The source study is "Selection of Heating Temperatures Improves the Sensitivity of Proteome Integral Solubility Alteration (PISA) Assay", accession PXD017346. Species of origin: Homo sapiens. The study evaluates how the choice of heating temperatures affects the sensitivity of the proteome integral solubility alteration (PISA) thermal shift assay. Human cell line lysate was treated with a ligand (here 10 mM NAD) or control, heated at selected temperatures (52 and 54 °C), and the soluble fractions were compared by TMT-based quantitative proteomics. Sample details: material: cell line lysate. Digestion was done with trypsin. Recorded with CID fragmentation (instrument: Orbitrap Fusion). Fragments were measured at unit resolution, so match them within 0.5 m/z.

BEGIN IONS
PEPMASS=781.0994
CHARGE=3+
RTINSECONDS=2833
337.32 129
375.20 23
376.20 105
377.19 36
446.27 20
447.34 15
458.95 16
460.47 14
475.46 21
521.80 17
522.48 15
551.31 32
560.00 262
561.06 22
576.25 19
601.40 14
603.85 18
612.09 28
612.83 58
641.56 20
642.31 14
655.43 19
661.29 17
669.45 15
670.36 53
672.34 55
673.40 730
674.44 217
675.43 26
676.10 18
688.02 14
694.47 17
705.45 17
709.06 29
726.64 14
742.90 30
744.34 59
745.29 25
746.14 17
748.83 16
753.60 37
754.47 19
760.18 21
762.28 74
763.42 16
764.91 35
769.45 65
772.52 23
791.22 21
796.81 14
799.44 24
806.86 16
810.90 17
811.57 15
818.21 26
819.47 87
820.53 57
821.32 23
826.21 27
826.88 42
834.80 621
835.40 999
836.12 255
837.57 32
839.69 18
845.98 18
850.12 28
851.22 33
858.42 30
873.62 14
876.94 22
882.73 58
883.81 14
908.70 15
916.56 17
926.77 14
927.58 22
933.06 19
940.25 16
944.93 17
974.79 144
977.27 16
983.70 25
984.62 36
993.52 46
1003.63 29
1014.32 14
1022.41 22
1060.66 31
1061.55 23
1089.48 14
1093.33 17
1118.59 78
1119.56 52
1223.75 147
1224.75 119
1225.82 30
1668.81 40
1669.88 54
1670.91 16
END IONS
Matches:
* (tmt)-LSLEFPSGYPYNAPTVK(tmt) (0.99)
Mods: a TMT 6/10/11-plex tag on the N-terminus and a TMT 6/10/11-plex tag on K17 | Precursor error: -0.3 ppm | Bond coverage: 8 of 16 | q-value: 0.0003 | From protein: Ubiquitin-conjugating enzyme E2 C (UBE2C, O00762) | Position in protein: 81-97 | Protein's organism: Homo sapiens | Observed mass: 2340.276 Da | Order taken from the database: L1-E4, P6-G8, P10-Y11, P14-V16
Peak annotations:
y1+: 376.20
y4+: 673.40
y4++: 337.32
y5+: 744.34
y6+: 858.42
y8+: 1118.59
y8++: 560.00
y9++: 641.56
y13+: 1669.88
b4+: 672.34
b5+: 819.47
b8+: 1060.66
b9+: 1223.75
b12++: 799.44
b13+: 1668.81
b13++: 834.80
b16++: 983.70
b16-H2O++: 974.79
y1+ 13C: 377.19
y4+ 13C: 674.44
y5+ 13C: 745.29
b5+ 13C: 820.53
b8+ 13C: 1061.55
y8+ 13C: 1119.56
b9+ 13C: 1224.75
y13+ 13C: 1670.91